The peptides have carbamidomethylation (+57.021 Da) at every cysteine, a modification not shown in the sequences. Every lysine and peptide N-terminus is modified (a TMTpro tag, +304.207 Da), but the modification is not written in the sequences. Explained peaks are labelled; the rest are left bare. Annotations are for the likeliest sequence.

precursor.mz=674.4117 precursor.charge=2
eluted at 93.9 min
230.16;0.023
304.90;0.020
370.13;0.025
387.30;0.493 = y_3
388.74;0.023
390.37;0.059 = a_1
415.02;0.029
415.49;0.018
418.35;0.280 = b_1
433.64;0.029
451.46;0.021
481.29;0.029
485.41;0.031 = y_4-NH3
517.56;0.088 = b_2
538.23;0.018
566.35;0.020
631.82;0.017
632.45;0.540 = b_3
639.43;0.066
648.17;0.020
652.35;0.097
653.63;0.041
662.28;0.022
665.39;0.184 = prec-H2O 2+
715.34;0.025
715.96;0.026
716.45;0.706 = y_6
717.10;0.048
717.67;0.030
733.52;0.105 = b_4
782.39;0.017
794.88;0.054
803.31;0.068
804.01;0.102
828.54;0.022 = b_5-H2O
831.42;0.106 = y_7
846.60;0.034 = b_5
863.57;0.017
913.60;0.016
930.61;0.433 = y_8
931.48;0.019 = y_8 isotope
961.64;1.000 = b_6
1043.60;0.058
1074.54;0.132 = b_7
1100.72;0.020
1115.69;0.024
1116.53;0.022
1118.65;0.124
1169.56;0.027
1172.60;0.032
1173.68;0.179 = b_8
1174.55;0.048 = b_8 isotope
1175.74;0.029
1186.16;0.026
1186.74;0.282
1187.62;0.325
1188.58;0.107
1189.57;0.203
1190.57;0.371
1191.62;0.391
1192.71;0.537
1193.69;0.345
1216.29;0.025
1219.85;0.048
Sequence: IVDTIDIVR (almost certain)
Modifications: only the fixed ones
Theoretical neutral mass: 1346.8094 Da
Protein match: Membrane-associated phosphatidylinositol transfer protein 1 (Pitpnm1, O35954)
Species: Mus musculus

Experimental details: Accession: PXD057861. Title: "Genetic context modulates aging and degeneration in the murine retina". Sample origin: Mus musculus. Conditions of this sample: material: retina; mixed conditions: nine mouse strains at 4, 12 and 18 months, both sexes, plus pooled carrier channel. Proteolysis: trypsin. Instrument: Orbitrap Eclipse; fragmentation: CID. The fragment scans are low resolution (about ±0.5 m/z).